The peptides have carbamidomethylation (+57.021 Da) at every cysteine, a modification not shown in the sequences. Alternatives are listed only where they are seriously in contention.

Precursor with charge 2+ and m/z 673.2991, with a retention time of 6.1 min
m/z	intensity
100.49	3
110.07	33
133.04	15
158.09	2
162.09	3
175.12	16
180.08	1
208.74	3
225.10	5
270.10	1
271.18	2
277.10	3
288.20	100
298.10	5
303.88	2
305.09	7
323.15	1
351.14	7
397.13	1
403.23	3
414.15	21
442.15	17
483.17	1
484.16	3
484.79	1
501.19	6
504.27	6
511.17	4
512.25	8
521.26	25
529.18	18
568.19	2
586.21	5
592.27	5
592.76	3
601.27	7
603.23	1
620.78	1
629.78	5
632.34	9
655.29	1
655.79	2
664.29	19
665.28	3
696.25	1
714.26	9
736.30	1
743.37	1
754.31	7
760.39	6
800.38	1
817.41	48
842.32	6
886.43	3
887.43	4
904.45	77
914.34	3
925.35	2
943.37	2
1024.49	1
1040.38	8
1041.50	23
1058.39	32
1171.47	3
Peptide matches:
  SGCHSGQQTDLR, 99%
Modifications: only the fixed ones; Chemical formula: C51H84N20O21S; Matched intensity: 93%; Backbone bonds with an ion: 11 of 11; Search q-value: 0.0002; Organism: Homo sapiens; Neutral mass: 1344.584 Da
Peak annotations: 110.07 is immonium H; 133.04 is immonium C(cam); 158.09 is y1-NH3; 175.12 is y1; 225.10 is internal-HS; 270.10 is internal-CH-CO; 271.18 is y2-NH3; 277.10 is a3; 288.20 is y2; 298.10 is internal-CH; 305.09 is b3; 403.23 is y3; 414.15 is a4; 442.15 is b4; 501.19 is a5; 504.27 is y4; 511.17 is b5-H2O; 512.25 is y9-H2O²⁺; 521.26 is y9²⁺; 529.18 is b5; 568.19 is b6-H2O; 586.21 is b6; 592.27 is y10-H2O²⁺; 592.76 is y10-NH3²⁺; 601.27 is y10²⁺; 620.78 is y11-H2O²⁺; 629.78 is y11²⁺; 632.34 is y5; 664.29 is p-H2O²⁺; 696.25 is b7-H2O; 714.26 is b7; 743.37 is y6-NH3; 760.39 is y6; 800.38 is y7-NH3; 817.41 is y7; 842.32 is b8; 886.43 is y8-H2O; 887.43 is y8-NH3; 904.45 is y8; 925.35 is b9-H2O; 943.37 is b9; 1024.49 is y9-NH3; 1040.38 is b10-H2O; 1041.50 is y9; 1058.39 is b10; 1171.47 is b11

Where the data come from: Material from Homo sapiens was analysed. Tissue homogenized, TCA precipitated, reduced/alkylated, Lys-C/trypsin in-solution digest, C18 SepPak desalting, high-pH reversed-phase prefractionation into 12 fractions; nano-LC C18 1 h gradient, Q Exactive HF, positive ESI, data-dependent Top12 HCD. Experimental condition: material: right atrium biopsy; clinical group: mitral valve regurgitation; fraction: 6. Proteins were cut into peptides with trypsin. For these spectra the fragmentation method was HCD.